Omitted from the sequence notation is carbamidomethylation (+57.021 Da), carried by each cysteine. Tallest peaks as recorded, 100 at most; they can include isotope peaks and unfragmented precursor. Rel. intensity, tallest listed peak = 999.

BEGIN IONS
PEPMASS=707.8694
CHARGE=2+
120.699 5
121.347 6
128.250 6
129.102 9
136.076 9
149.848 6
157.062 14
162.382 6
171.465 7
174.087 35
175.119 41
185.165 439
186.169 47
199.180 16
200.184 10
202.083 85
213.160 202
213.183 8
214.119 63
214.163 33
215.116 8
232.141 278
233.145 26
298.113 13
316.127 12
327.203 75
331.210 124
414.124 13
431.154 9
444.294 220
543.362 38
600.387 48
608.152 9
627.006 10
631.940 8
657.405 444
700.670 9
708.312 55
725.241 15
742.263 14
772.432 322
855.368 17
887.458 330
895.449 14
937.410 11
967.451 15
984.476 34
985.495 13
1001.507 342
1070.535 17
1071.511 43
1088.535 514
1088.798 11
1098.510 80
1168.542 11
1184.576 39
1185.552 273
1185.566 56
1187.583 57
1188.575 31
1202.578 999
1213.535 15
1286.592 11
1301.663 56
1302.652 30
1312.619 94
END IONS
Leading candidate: IVNSNDDGGVLVGR, probability 0.99
PTMs: none; Elemental formula: C58H99N19O22; Intensity explained: 87%; Precursor neutral mass: 1413.724 Da; Order taken from the database: I1-V2
Labelled peaks: 174.09 (int(NS-CO)), 175.12 (y1), 185.17 (a2), 186.17 (a2 isotope), 202.08 (int(NS)), 213.16 (b2), 214.12 (int(VN)), 214.16 (b2 isotope), 215.12 (y2-NH3), 232.14 (y2), 233.15 (y2 isotope), 298.11 (int(NSN-H2O)), 316.13 (int(NSN)), 327.20 (b3), 331.21 (y3), 431.15 (int(NSND)), 444.29 (y4), 543.36 (y5), 600.39 (y6), 657.41 (y7), 772.43 (y8), 887.46 (y9), 984.48 (y10-NH3), 1001.51 (y10), 1071.51 (y11-NH3), 1088.54 (y11), 1184.58 (y12-H2O), 1185.55 (y12-NH3), 1202.58 (y12)

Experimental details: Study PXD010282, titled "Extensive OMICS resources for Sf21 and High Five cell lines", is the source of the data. The study's record names Spodoptera frugiperda and Trichoplusia ni. Conditions of this sample: strain: High Five; material: cells; extract: tryptic peptides, high pH reversed-phase prefractionated; method: MaxQuant Andromeda peak list, HCD FTMS. Digestion enzyme: trypsin. The software merged each recognised isotope cluster into one peak at charge 1.